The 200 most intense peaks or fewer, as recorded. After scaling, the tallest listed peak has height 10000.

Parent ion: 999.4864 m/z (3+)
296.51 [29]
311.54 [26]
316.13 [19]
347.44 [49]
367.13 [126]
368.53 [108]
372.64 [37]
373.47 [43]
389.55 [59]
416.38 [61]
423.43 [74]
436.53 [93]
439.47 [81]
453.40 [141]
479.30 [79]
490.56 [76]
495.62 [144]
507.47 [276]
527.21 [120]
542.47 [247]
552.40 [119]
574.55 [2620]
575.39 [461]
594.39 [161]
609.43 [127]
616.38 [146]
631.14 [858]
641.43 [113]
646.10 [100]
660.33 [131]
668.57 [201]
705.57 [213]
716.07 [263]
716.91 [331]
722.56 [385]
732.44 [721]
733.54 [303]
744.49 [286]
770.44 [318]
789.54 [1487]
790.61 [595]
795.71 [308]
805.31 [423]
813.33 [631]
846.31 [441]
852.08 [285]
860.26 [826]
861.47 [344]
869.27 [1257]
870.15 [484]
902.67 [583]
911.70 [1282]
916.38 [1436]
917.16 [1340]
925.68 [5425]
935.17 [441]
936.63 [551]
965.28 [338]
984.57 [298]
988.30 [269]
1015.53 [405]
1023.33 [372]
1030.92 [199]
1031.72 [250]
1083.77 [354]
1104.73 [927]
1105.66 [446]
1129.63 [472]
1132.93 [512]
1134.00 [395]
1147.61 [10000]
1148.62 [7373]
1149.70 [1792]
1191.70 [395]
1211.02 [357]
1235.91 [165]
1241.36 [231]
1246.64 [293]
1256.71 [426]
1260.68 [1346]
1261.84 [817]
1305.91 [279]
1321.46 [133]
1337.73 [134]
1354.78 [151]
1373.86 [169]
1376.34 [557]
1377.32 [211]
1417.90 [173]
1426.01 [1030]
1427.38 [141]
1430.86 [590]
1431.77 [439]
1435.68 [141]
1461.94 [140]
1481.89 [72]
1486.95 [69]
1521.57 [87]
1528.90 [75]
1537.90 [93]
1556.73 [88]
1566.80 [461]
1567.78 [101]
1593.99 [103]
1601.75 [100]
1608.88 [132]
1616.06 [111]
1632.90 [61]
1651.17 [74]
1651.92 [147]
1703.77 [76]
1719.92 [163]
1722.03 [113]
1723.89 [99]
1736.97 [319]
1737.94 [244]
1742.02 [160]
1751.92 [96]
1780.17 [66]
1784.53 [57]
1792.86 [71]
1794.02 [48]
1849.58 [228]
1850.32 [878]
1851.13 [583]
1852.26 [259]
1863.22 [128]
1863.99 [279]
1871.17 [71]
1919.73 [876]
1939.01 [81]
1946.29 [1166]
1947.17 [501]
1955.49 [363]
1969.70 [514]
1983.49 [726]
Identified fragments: 1147.61 = y11; 1148.62 = y11 isotope; 925.68 = b17^2+; 574.55 = y11^2+; 789.54 = y8; 916.38 = b9; 1260.68 = y12; 869.27 = b16^2+; 1426.01 = b27^2+; 1104.73 = b20^2+; 631.14 = y12^2+; 860.26 = b16-18^2+; 1261.84 = y12 isotope; 732.44 = y7; 790.61 = y8 isotope; 1430.86 = y14; 1376.34 = b26^2+; 1129.63 = y11-18; 1566.80 = b14; 935.17 = y17^2+; 1431.77 = y14 isotope; 1256.71 = b12; 1015.53 = b10; 1736.97 = b16; 733.54 = y7 isotope; 744.49 = b7; 716.07 = y14^2+; 1737.94 = b16 isotope; 1567.78 = b14 isotope
Plausible peptides:
1) GN[Deamidated]DQEAKDGVLQFYGLLPNFGPGAM[Oxidation]NVK - 70%
2) GNDQ[Deamidated]EAKDGVLQFYGLLPNFGPGAM[Oxidation]NVK - 25%
Too few site-determining ions to place the modification firmly.
From protein: NAD(P)H-quinone oxidoreductase chain 5 (ndhF, Q55429) | Residues: 460-487 | Neutral mass: 2995.437 Da

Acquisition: Origin (species): Synechocystis sp. PCC 6803. Protease for the digest: trypsin. Which instrument? LTQ Orbitrap Velos. Fragment masses are of low resolution, good to about 0.5 m/z.